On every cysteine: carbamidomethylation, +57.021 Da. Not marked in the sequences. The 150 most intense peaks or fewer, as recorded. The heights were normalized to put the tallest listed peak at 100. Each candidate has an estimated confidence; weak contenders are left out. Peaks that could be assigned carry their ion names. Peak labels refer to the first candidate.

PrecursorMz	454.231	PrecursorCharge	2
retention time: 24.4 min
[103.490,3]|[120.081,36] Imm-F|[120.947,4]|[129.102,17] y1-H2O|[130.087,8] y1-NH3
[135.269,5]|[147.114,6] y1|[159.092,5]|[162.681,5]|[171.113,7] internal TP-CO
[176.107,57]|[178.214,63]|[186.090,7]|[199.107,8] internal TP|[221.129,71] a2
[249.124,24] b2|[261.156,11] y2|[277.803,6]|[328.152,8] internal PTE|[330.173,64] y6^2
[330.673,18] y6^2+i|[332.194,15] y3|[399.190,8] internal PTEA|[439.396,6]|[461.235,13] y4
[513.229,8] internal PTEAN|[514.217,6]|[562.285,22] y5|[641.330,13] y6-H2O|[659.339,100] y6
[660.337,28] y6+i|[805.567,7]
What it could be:
1) FTPTEANK | secure, 99%
Modified residues: none | Calculated monoisotopic mass: 906.4447 Da | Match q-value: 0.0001 | Source protein: Complement component C9 (C9, F7GRY2) | Position in protein: 243-250 | Observed mass: 906.447 Da

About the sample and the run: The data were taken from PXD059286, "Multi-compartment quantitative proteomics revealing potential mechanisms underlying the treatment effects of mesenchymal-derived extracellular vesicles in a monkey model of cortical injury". Sample from Macaca mulatta. High Select depletion of abundant plasma proteins, detergent-cocktail extraction, precipitation and on-pellet trypsin digestion (SEPOD); nano-LC on 65 cm CSH C18 column, 180 min gradient, Orbitrap Fusion Lumos DDA, 240k MS1, HCD MS2 in Orbitrap. Recorded for this sample: material: depleted plasma; health: cortical injury of primary motor cortex; time: 14 days after injury (before second infusion). Proteins were digested with trypsin. Instrument: Orbitrap Fusion Lumos, HCD.